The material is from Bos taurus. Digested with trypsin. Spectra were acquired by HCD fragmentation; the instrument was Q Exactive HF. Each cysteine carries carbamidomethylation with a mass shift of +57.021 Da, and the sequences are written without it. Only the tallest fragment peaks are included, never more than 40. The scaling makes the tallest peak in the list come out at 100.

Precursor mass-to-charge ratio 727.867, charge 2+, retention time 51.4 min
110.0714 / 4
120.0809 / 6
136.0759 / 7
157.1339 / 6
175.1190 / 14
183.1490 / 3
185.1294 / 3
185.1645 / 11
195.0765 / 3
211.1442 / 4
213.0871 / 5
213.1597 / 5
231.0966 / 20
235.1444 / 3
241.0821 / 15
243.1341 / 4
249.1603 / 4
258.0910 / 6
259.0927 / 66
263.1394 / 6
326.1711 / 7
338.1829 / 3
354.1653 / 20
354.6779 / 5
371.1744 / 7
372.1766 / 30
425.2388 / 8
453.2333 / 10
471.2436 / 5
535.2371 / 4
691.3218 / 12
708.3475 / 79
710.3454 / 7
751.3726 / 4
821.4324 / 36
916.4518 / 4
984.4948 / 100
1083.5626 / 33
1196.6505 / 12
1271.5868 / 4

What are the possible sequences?
EELVYLPCIYR
Certainty: 0.99

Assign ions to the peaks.
136.08 imm(Y)
175.12 y1
183.15 int LP-CO
185.16 int LV-CO
211.14 int LP
213.16 int LV
231.10 a2
235.14 int VY-CO
241.08 b2-H2O
243.13 int EL
258.09 int PC
259.09 b2
263.14 int VY
338.18 y2
354.17 b3-H2O
354.68 y5^2
371.17 int LPC
372.18 b3
453.23 b4-H2O
471.24 b4
691.32 y5-NH3
708.35 y5
821.43 y6
984.49 y7
1083.56 y8
1196.65 y9